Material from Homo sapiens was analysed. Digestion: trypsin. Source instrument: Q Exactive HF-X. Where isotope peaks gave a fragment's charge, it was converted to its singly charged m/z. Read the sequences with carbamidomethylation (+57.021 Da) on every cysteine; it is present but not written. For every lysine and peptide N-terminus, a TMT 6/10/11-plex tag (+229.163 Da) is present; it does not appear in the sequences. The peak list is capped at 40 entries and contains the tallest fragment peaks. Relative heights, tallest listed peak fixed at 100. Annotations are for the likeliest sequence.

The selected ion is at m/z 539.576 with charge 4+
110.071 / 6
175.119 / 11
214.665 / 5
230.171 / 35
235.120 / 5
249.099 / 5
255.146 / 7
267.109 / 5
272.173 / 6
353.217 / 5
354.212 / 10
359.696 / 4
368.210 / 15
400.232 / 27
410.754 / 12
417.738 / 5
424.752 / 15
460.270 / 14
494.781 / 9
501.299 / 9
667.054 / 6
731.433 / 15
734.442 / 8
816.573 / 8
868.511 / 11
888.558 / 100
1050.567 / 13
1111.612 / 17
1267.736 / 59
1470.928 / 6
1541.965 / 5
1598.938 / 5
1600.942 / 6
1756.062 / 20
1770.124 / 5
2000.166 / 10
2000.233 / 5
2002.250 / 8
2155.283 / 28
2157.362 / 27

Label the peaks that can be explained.
b4 at 888.558 | y9 at 1267.736 | cleaved tag at 230.171 | precursor at 2155.283 | y3 at 400.232 | b10 at 1756.062 | int(PQKAVD) at 868.511 | y1 at 175.119 | y2-NH3 at 255.146 | y2 at 272.173 | b7 at 1470.928 | b8 at 1541.965

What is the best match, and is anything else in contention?
VKSDPQKAVDQPR
Conf.: almost certain

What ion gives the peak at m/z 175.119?
The peak at m/z 175.119 comes from y1, that is, the last residue (R), charge 1+.

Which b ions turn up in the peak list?
b4, b7, b8 and b10.

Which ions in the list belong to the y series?
y1, y2, y3 and y9.

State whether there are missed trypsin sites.
Missed cleavage count: 2; located after K2 and K7.